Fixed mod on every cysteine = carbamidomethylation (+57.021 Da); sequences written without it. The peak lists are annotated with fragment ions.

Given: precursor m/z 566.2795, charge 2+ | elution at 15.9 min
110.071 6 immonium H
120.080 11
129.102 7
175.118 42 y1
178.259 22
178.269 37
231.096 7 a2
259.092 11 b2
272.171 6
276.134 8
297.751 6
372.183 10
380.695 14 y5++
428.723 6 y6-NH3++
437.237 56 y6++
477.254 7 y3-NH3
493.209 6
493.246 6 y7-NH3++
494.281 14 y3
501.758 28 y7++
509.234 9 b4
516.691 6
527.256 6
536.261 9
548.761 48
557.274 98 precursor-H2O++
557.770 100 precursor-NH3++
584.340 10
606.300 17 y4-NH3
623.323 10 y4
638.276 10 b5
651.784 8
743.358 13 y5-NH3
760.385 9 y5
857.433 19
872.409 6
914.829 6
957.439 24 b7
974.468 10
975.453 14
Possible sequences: {"EEIHEYRR": "confident"}
Formula: C48H74N16O16 | Monoisotopic mass: 1130.5469 Da | Error: -2.1 ppm | Explained intensity: 66% | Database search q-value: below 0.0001 | Observed mass: 1130.544 Da | Order not fixed by the main ion series: Y6-R7

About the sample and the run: Sample conditions: organism: Papio (baboon). The peptides come from proteins digested with trypsin. The fragmentation method was HCD, and the measurements were made on Orbitrap Fusion Lumos.